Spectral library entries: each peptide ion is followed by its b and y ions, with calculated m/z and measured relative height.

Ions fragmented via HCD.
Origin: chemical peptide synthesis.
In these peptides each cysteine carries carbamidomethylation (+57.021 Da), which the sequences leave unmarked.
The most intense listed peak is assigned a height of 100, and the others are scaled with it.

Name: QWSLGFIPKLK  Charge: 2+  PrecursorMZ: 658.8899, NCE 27
147.1128, 15 (y1)
260.1969, 14 (y2)
315.1452, 30 (b2)
388.2918, 4 (y3)
401.7629, 2 (y7 2+)
402.1772, 13 (b3)
458.3049, 7 (y8 2+)
485.3446, 100 (y4)
501.8210, 12 (y9 2+)
515.2612, 5 (b4)
572.2827, 1 (b5)
585.8372, 5 (b10 2+)
594.8606, 8 (y10 2+)
598.4286, 26 (y5)
719.3511, 3 (b6)
745.4971, 20 (y6)
802.5186, 82 (y7)
832.4352, 6 (b7)
915.6026, 21 (y8)
1002.6346, 75 (y9)
1188.7140, 5 (y10)

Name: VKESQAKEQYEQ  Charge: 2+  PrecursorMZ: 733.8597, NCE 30
147.0764, 100 (y1)
228.1707, 72 (b2)
276.1190, 28 (y2)
357.2133, 48 (b3)
439.1823, 23 (y3)
444.2453, 10 (b4)
514.7722, 12 (b9 2+)
567.2409, 8 (y4)
572.3038, 18 (b5)
596.3038, 21 (b10 2+)
643.3409, 31 (b6)
660.8251, 60 (b11 2+)
684.3255, 69 (y11 2+)
696.2835, 6 (y5)
771.4359, 21 (b7)
824.3785, 33 (y6)
895.4156, 47 (y7)
900.4785, 17 (b8)
1023.4742, 14 (y8)
1028.5371, 34 (b9)
1110.5062, 51 (y9)
1191.6005, 33 (b10)
1239.5488, 83 (y10)
1320.6431, 37 (b11)

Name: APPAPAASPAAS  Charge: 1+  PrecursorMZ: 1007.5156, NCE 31
169.0972, 61 (b2)
266.1499, 90 (b3)
337.1870, 47 (b4)
345.1768, 69 (y4)
434.2398, 33 (b5)
505.2769, 52 (b6)
576.3140, 51 (b7)
663.3461, 94 (b8)
671.3359, 100 (y8)
936.4785, 70 (y11)

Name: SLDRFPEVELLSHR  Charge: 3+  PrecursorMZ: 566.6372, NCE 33
156.5926, 1 (y2 2+)
175.1190, 28 (y1)
200.1086, 5 (y3 2+)
201.1234, 18 (b2)
256.6506, 11 (y4 2+)
310.1635, 3 (b5 2+)
312.1779, 13 (y2)
313.1927, 11 (y5 2+)
316.1503, 2 (b3)
358.6899, 12 (b6 2+)
377.7140, 6 (y6 2+)
399.2099, 87 (y3)
423.2112, 13 (b7 2+)
427.2481, 6 (y7 2+)
472.2514, 11 (b4)
472.7455, 11 (b8 2+)
512.2939, 100 (y4)
537.2667, 11 (b9 2+)
540.2958, 3 (y9 2+)
593.8088, 2 (b10 2+)
619.3198, 29 (b5)
625.3780, 73 (y5)
691.8806, 6 (y11 2+)
716.3726, 2 (b6)
749.3940, 37 (y12 2+)
754.4206, 62 (y6)
805.9361, 4 (y13 2+)
845.4152, 89 (b7)
853.4890, 17 (y7)
944.4836, 25 (b8)
982.5316, 4 (y8)
1073.5262, 39 (b9)
1079.5844, 1 (y9)
1186.6102, 9 (b10)

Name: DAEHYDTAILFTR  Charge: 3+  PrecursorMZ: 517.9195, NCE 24
175.1190, 4 (y1)
187.0713, 2 (b2)
212.1212, 1 (y3 2+)
268.6632, 15 (y4 2+)
276.1666, 11 (y2)
325.2052, 7 (y5 2+)
416.6590, 5 (b7 2+)
423.2350, 80 (y3)
452.1776, 7 (b8 2+)
453.1729, 3 (b4)
508.7196, 3 (b9 2+)
536.3191, 100 (y4)
550.2928, 1 (y9 2+)
616.2361, 3 (b5)
649.4032, 30 (y5)
683.3435, 1 (y11 2+)
720.4403, 3 (y6)
731.2631, 5 (b6)
832.3108, 16 (b7)
903.3479, 67 (b8)
1016.4319, 31 (b9)
1129.5160, 2 (b10)

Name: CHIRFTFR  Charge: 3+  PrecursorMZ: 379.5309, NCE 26
175.1190, 8 (y1)
284.1447, 5 (b4 2+)
298.0968, 18 (b2)
322.1874, 8 (y2)
357.6789, 1 (b5 2+)
363.7059, 30 (y5 2+)
408.2027, 1 (b6 2+)
411.1809, 4 (b3)
420.2480, 100 (y6 2+)
423.2350, 10 (y3)
488.7774, 58 (y7 2+)
570.3035, 12 (y4)